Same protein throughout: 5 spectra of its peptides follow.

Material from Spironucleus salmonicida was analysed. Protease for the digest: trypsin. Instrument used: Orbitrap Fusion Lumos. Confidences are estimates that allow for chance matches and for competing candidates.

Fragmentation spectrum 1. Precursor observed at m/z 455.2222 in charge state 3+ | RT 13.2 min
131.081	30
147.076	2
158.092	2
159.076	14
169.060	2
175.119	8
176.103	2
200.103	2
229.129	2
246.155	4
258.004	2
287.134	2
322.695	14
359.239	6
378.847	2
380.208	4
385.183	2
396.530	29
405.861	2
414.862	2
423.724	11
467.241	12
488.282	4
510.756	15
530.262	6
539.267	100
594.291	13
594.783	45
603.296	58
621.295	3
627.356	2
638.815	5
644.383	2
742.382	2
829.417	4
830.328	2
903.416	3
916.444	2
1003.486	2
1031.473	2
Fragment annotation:
mz,ion
539.267,y10++
603.296,y11++
594.783,y11-NH3++
131.081,a2
510.756,y9++
322.695,y5++
159.076,b2
594.291,y11-H2O++
467.241,y8++
423.724,y7++
175.119,y1
530.262,y10-H2O++
359.239,y3
638.815,y12++
829.417,y7-NH3
380.208,y6++
246.155,y2
488.282,y4
742.382,y6-NH3
158.092,y1-NH3
1003.486,y9-NH3
916.444,y8-NH3
627.356,y5-NH3
229.129,y2-NH3
287.134,b3
200.103,internal-AQ
644.383,y5
Peptide: SAQGSSSDREIAR [near certain]

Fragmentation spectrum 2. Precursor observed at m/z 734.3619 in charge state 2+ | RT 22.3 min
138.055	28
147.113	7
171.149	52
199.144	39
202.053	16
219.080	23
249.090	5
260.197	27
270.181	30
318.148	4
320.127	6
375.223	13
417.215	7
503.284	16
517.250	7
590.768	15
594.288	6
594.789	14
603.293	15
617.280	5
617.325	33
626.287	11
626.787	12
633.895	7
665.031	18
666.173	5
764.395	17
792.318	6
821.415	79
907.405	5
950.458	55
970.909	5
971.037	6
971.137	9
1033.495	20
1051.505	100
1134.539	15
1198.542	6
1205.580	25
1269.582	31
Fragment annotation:
mz,ion
1051.505,y10
821.415,y8
950.458,y9
171.149,a2
199.144,b2
617.325,y6
1269.582,y12
270.181,b3
260.197,y2
1205.580,y12-CH4SO
219.080,internal-AM(+15.99)
1033.495,y10-H2O
764.395,y7
503.284,y5
590.768,y11-H2O++
1134.539,y11-CH4SO
375.223,y3
626.787,y12-H2O++ isotope
626.287,y12-H2O++
147.113,y1
417.215,b4
517.250,y10-H2O++
1198.542,y11
320.127,internal-AM(+15.99)T
249.090,internal-M(+15.99)T
318.148,internal-VAM(+15.99)
Peptide: VVAM(+15.99)TEGFNGADLK [near certain]

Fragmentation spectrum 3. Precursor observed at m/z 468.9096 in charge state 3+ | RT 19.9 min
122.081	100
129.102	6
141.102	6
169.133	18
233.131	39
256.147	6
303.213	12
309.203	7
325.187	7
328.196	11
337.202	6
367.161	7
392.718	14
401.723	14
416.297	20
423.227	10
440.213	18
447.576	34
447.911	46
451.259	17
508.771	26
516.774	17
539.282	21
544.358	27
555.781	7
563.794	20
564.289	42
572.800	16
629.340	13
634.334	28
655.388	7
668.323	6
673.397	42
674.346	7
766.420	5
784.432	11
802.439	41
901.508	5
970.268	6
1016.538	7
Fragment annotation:
mz,ion
447.911,precursor-CH4SO+++ isotope
564.289,y9-NH3++
673.397,y5
802.439,y6
233.131,a2
447.576,precursor-CH4SO+++
544.358,y4
508.771,y8++
539.282,b5-CH4SO
416.297,y3
563.794,y9-H2O++
440.213,b4-CH4SO
451.259,y7++
572.800,y9++
392.718,y6-H2O++
401.723,y6++
629.340,y10++
303.213,y2
784.432,y6-H2O
328.196,y5-H2O++
655.388,y5-H2O
325.187,b3-CH4SO
1016.538,y8
129.102,y1-H2O
668.323,b6-CH4SO
337.202,y5++
901.508,y7
Peptide: M(+15.99)LQDVEEQLRK [near certain]

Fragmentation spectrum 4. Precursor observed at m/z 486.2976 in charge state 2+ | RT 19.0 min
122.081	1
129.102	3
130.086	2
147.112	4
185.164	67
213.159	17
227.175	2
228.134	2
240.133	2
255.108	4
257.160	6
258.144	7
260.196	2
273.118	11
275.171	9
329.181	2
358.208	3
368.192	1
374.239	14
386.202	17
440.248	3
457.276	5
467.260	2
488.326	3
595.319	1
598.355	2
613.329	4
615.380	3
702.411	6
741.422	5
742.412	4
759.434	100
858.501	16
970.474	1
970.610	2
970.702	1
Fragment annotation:
mz,ion
759.434,y7
185.164,a2
213.159,b2
386.202,internal-GSQI
858.501,y8
374.239,y3
273.118,internal-GSQ
275.171,y2
258.144,y2-NH3
702.411,y6
257.160,y2-H2O
741.422,y7-H2O
742.412,y7-NH3
147.112,y1
255.108,internal-GSQ-H2O
615.380,y5
129.102,y1-H2O
329.181,internal-SQI
467.260,b5-H2O
228.134,internal-VQ
598.355,b6
130.086,y1-NH3
Peptide: LVGSQIVQK [near certain]

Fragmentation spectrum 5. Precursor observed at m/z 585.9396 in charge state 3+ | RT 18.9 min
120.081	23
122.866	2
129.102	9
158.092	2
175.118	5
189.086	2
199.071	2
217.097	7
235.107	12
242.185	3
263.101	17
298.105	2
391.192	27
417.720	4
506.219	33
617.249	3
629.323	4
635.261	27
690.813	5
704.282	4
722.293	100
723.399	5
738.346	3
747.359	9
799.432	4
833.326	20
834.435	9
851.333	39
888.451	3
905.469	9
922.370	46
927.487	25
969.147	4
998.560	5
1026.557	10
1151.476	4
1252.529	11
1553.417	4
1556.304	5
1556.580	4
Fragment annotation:
mz,ion
722.293,y6
922.370,y8
851.333,y7
506.219,y4
635.261,y5
391.192,y3
120.081,imm. F
833.326,y7-H2O
263.101,b2
235.107,a2
1252.529,y11
834.435,b7
747.359,y13++
905.469,b8
175.118,y1
690.813,y12++
1151.476,y10
417.720,b7++
704.282,y6-H2O
888.451,b8-NH3
738.346,y13-H2O++
617.249,y5-H2O
242.185,internal-LK
158.092,y1-NH3
Peptide: FDLKTTQAESEDSER [near certain]
Likely co-fragmented peptide: TLREEIGQVK (2+), giving b5 629.323, b7 799.432, b8 927.487, b9 1026.557

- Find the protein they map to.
  26S protease regulatory subunit S10B (SS50377_17713, V6LE00).

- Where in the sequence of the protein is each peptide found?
  MLQDVEEQLRK (20-30), FDLKTTQAESEDSER (33-47), LVGSQIVQK (200-208), SAQGSSSDREIAR (245-257), VVAMTEGFNGADLK (335-348).

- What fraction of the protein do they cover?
  16%, that is 62 of 398 residues.